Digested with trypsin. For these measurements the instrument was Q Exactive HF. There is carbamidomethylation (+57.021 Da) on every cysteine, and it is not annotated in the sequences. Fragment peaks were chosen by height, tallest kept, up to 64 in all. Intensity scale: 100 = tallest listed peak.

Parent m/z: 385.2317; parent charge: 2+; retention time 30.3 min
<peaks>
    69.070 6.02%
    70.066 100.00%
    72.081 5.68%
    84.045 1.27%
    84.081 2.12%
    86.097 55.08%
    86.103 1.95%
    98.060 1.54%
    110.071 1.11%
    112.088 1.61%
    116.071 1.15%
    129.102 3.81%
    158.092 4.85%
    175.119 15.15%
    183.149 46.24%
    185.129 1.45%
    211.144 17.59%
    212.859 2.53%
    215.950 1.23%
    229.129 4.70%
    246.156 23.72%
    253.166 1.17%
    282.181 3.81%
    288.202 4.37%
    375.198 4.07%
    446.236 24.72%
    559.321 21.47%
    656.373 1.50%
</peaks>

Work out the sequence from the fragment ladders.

The precursor m/z of 385.2317 at charge 2+ translates to a neutral mass of 768.449 Da.

Beginning at water plus a proton (19.018), read the y ions from the C-terminus:
y1 175.119: +156.101 = R
y2 246.156: +71.037 = A
y3 375.198: +129.042 = E
y4 446.236: +71.038 = A
y5 559.321: +113.085 = L/I
y6 656.373: +97.052 = P
What remains between the final y ion and the whole peptide (MH+)? 113.08 = L/I

Match = IPLAEAR, mass (calc.) = 768.449 Da. The steps do not tell L from I, so the letters chosen there are not shown by the ladders.

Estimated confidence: 99%
Fragment ions:
* 70.07 = imm(P)
* 84.05 = imm(E-H2O)
* 86.10 = imm(L/I)
* 112.09 = imm(R-NH3)
* 158.09 = y1-NH3
* 175.12 = y1
* 183.15 = a2
* 185.13 = int. LA
* 211.14 = b2
* 229.13 = y2-NH3
* 246.16 = y2
* 282.18 = int. PLA
* 375.20 = y3
* 446.24 = y4
* 559.32 = y5
* 656.37 = y6